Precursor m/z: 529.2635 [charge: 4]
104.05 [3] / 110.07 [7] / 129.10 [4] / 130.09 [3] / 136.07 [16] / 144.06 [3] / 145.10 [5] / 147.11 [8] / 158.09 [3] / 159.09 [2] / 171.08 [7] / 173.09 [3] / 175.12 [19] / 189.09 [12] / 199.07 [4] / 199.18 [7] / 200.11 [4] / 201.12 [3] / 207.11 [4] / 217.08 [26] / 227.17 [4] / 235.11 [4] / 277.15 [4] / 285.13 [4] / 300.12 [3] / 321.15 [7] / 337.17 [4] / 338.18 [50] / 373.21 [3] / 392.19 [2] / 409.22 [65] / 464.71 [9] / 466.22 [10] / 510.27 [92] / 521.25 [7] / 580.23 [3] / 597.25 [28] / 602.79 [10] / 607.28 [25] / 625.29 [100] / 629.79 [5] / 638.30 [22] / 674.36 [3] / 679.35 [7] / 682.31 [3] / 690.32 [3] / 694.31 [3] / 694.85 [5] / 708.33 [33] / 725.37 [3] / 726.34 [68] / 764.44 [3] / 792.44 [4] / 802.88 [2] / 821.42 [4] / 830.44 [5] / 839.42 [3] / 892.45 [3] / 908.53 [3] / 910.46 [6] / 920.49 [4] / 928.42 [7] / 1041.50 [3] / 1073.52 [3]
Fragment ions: 104.05: imm(M) | 110.07: imm(H) | 136.07: imm(Y) | 145.10: internal-TA-CO | 158.09: y1-NH3 | 173.09: internal-TA | 175.12: y1 | 189.09: internal-TD-CO | 199.07: internal-TD-H2O | 200.11: b1 | 207.11: internal-YA-CO | 217.08: internal-TD | 235.11: internal-YA | 277.15: internal-IY | 321.15: y2-NH3 | 337.17: b2 | 338.18: y2 | 392.19: y3-NH3 | 409.22: y3 | 464.71: b7 2+ | 466.22: b3 | 510.27: y4 | 521.25: b8 2+ | 580.23: b4-NH3 | 597.25: b4 | 602.79: b9 2+ | 607.28: y5-H2O | 625.29: y5 | 629.79: b10-NH3 2+ | 638.30: b10 2+ | 679.35: internal-PPHIYA | 694.31: b5 | 694.85: b11 2+ | 708.33: y6-H2O | 726.34: y6 | 802.88: b13 2+ | 821.42: y7-H2O | 839.42: y7 | 892.45: y8-H2O | 910.46: y8 | 928.42: b7 | 1041.50: b8 | 1073.52: y9
Peptide: (carb)-RHEMPPHIYAITDTAYR [99%]
Mods: carbamylation on the N-terminus; Elemental formula: C93H140N28O27S; Calculated mass: 2113.0163 Da; Explained intensity: 90%; Bond coverage: 15 of 16; Protein match: Myosin-9 (MYH9, P35579); Residues: 143-159; Organism: Homo sapiens; Neutral mass: 2113.025 Da

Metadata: This sample is of Homo sapiens origin. Recorded for this sample: clinical group: histologically normal; time: adult; material: platelets; extract: basic reversed-phase peptide fractionation; method: basic reversed-phase fractionation, LTQ Orbitrap Velos; fraction: 13. Digestion was done with trypsin. Acquired with HCD fragmentation.